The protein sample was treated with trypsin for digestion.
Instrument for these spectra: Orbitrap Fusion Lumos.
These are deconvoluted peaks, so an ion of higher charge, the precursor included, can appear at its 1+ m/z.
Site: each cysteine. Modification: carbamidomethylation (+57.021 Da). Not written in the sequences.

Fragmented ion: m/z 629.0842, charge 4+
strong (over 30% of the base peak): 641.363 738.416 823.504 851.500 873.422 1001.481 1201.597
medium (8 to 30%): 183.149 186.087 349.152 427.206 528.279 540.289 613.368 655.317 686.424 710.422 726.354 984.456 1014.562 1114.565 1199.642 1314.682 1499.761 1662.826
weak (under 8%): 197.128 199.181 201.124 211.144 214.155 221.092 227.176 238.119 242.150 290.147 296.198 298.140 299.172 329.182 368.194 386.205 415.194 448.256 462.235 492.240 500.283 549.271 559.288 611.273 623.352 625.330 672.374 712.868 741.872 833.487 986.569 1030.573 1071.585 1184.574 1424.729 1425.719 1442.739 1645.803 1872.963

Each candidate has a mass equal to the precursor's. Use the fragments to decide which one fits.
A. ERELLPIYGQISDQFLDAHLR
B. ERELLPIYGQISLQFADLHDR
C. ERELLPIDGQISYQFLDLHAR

B. b and y ions that find a matching peak: 15 for A, 22 for B and 8 for C.

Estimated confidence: 0.98
Ion assignments: 183.15 -> int LP-CO, 186.09 -> int GQ, 199.18 -> int LL-CO, 201.12 -> int IS, 211.14 -> int LP, 214.16 -> int QI-CO, 221.09 -> int YG, 227.18 -> int LL, 242.15 -> int QI, 290.15 -> y2, 299.17 -> int GQI, 329.18 -> int QIS, 349.15 -> int YGQ, 386.21 -> int GQIS, 415.19 -> b3, 427.21 -> y3, 462.24 -> int IYGQ, 492.24 -> y8-H2O++, 500.28 -> a4, 528.28 -> b4, 540.29 -> y4, 549.27 -> y9-NH3++, 559.29 -> int PIYGQ, 613.37 -> a5, 623.35 -> b5-H2O, 641.36 -> b5, 655.32 -> y5, 672.37 -> int PIYGQI, 710.42 -> a6, 712.87 -> y12-H2O++, 726.35 -> y6, 738.42 -> b6, 741.87 -> y13-NH3++, 823.50 -> a7, 833.49 -> b7-H2O, 851.50 -> b7, 873.42 -> y7, 984.46 -> y8-NH3, 986.57 -> a8, 1001.48 -> y8, 1014.56 -> b8, 1071.59 -> b9, 1114.57 -> y9, 1184.57 -> y10-NH3, 1199.64 -> b10, 1201.60 -> y10, 1314.68 -> y11, 1424.73 -> y12-H2O, 1425.72 -> y12-NH3, 1442.74 -> y12, 1499.76 -> y13, 1645.80 -> y14-NH3, 1662.83 -> y14, 1872.96 -> y16